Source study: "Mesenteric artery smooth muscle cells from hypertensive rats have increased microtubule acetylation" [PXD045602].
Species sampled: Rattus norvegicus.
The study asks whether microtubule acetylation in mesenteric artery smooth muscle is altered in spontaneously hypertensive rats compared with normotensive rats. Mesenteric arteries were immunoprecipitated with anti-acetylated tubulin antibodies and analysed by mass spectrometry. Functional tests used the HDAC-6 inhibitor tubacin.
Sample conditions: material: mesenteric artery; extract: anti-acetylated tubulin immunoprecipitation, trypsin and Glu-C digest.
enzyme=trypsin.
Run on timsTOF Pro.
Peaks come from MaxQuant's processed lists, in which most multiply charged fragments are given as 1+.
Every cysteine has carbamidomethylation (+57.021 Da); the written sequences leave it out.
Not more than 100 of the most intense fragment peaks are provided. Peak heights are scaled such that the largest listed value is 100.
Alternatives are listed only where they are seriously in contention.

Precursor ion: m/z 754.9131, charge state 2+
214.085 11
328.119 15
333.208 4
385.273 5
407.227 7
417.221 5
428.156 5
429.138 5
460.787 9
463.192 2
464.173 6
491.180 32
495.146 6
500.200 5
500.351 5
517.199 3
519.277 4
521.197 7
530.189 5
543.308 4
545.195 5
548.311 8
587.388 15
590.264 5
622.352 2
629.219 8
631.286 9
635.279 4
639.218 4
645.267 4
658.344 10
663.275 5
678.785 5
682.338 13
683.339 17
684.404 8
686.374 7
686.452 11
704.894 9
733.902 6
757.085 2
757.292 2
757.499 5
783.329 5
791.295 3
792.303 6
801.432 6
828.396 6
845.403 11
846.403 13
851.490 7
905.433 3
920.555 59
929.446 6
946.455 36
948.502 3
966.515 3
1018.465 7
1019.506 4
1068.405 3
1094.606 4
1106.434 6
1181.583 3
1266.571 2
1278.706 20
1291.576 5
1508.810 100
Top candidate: TEALKDLTLDVYK
How sure: highly likely
Formula: C68H113N15O23; Organism: Rattus norvegicus; Observed mass: 1507.812 Da; Residues whose order the peaks leave open: T1-E2, A3-L4, L7-K13
Peaks accounted for: y7 851.490; y8 966.515; y9 1094.606; y11 1278.706; b5 543.308; b6 658.344; y8-H2O 948.502; precursor 1508.810